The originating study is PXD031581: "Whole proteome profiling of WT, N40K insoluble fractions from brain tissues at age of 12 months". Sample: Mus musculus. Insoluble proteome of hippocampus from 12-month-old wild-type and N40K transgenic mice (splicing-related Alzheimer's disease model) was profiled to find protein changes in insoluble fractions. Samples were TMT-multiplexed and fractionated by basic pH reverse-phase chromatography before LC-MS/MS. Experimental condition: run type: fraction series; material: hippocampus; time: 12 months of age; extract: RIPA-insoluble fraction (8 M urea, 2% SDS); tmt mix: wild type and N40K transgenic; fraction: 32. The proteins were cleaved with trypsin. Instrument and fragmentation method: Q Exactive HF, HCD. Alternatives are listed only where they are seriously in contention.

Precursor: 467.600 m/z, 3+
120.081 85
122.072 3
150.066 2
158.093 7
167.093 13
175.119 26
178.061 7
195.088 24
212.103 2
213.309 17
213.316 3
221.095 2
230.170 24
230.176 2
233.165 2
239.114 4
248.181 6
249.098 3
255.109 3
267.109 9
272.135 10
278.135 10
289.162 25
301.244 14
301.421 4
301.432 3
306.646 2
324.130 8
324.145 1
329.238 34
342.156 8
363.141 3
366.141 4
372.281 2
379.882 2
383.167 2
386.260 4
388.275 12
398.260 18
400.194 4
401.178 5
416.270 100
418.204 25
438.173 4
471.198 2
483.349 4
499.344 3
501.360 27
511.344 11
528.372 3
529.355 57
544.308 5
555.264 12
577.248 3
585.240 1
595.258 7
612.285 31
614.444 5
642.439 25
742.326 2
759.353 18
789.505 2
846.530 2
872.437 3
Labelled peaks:
m/z 120.081: F immonium
m/z 158.093: y1-17
m/z 167.093: int(GH-28)
m/z 175.119: y1
m/z 195.088: int(GH)
m/z 230.170: whole tag
m/z 239.114: int(HE-28)
m/z 249.098: int(HE-18)
m/z 267.109: int(HE)
m/z 272.135: y2-17
m/z 278.135: y4^2
m/z 289.162: y2
m/z 301.244: a1
m/z 306.646: y5^2
m/z 324.130: int(GHE)
m/z 329.238: b1
m/z 342.156: int(FGH)
m/z 388.275: a2
m/z 398.260: b2-18
m/z 400.194: y3-18
m/z 401.178: y3-17
m/z 416.270: b2
m/z 418.204: y3
m/z 438.173: int(GHEN)
m/z 471.198: int(FGHE)
m/z 501.360: a3
m/z 511.344: b3-18
m/z 529.355: b3
m/z 555.264: y4
m/z 595.258: y5-17
m/z 612.285: y5
m/z 614.444: a4
m/z 642.439: b4
m/z 742.326: y6-17
m/z 759.353: y6
m/z 789.505: b5
m/z 846.530: b6
m/z 872.437: y7
Top candidate: [TMT6plex]-VSILFGHENR (confidence 99%)
Modified residues: a TMT 6/10/11-plex tag on the N-terminus; Formula: C60[13C]4H102N17[15N]O17; Explained intensity: 88%; Backbone bonds with an ion: 9 of 9; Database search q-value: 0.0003; Source protein: Guanine nucleotide-binding protein subunit beta-5 (Gnb5, P62881); Residues: 360-369; Taxon: Mus musculus; Stretches of unproven order: none